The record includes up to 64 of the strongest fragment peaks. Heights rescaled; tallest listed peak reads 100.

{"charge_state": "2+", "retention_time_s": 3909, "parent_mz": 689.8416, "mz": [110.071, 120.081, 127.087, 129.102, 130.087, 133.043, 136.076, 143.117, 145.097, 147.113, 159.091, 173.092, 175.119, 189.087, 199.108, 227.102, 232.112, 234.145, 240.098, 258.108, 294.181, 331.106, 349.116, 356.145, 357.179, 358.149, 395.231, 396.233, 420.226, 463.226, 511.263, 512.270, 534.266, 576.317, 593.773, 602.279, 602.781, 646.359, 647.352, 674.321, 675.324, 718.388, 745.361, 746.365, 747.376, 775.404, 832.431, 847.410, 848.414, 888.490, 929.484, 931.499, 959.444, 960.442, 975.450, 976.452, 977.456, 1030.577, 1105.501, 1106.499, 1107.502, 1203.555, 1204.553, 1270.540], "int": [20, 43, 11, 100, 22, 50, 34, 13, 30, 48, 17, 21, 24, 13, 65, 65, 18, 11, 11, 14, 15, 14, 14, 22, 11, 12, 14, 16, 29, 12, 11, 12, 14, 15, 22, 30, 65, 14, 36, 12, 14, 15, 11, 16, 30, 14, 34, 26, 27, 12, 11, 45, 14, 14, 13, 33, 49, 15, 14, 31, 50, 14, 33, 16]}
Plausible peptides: {"TSC[+57.0215]VVNAAGVWSK": "secure, 99%"}
Modifications: carbamidomethylation on C3; Formula: C59H95N17O19S; Calculated mass: 1377.6711 Da; Precursor mass error: -1.8 ppm; Cleavages seen: 10 of 12; Source protein: Sarcosine dehydrogenase, mitochondrial (GEV33_009645, A0A8J6HFE9); Location: 1096-1108; Taxon: Tenebrio molitor; Residues the ladder does not order: T1-S2, G9-V10
Peak labels: 147.113 (y1 +K), 234.145 (y2 +S), 420.226 (y3 +W), 576.317 (y5 +GV), 647.352 (y6 +A), 718.388 (y7 +A), 832.431 (y8 +N), 931.499 (y9 +V), 1030.577 (y10 +V), 189.087 (b2 +TS), 349.116 (b3 +C[+57.0215]), 129.102 (y1-H2O), 130.087 (y1-NH3), 331.106 (b3-H2O), 133.043 (immonium C(cam)), 159.091 (immonium W)

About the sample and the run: Species of origin: Tenebrio molitor. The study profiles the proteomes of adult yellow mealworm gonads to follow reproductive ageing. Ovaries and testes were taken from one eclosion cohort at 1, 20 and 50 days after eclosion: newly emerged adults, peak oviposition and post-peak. The sample: material: ovary; time: 1 days post-eclosion. Digestion was done with trypsin. The peptide ions were fragmented by HCD; the mass spectrometer was Q Exactive HF.